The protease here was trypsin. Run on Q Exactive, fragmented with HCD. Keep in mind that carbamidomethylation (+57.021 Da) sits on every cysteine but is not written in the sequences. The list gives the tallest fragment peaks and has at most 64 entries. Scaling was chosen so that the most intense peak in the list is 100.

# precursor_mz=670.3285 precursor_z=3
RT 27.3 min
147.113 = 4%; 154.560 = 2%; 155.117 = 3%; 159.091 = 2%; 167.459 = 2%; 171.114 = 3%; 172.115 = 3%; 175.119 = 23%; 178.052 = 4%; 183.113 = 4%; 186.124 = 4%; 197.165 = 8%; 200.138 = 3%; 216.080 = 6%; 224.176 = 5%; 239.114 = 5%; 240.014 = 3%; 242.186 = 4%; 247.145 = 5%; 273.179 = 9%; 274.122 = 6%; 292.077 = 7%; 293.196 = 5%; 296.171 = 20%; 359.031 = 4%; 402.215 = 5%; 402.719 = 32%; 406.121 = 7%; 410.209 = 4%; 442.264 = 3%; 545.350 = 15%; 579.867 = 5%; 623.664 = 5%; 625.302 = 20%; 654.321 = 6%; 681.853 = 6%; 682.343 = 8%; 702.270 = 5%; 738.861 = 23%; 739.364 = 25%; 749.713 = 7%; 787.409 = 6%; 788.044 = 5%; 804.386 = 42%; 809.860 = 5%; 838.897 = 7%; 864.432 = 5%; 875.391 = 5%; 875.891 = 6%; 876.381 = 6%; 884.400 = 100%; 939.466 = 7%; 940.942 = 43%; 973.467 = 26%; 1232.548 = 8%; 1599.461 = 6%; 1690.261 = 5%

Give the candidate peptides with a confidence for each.
KLCMNICVGESGDRLTR, 99%

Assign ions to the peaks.
884.40 y15²⁺, 940.94 y16²⁺, 804.39 y14²⁺, 402.72 y7²⁺, 973.47 y9-NH3, 739.36 y13²⁺ M+1, 175.12 y1, 738.86 y13²⁺, 625.30 y11²⁺, 545.35 y4, 273.18 y4²⁺, 292.08 internal-CM, 406.12 internal-CMN, 875.89 y15-NH3²⁺, 787.41 y7-NH3, 274.12 internal-LC, 402.22 b3, 875.39 y15-H2O²⁺, 224.18 b2-H2O, 186.12 y3-H2O²⁺, 242.19 b2

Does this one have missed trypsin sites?
The sequence shows 2: after K1 and R14.

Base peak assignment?
At m/z 884.400: y15²⁺, corresponding to the last 15 residues (CMNICVGESGDRLTR), charge 2+.

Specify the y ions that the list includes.
y1, y4, y7, y11, y13, y14, y15 and y16.

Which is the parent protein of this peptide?
Large ribosomal subunit protein uL5 (LOC106570028, A0A1S3M3B5), residues 28 to 44 (other genes whose proteins hold it: 2).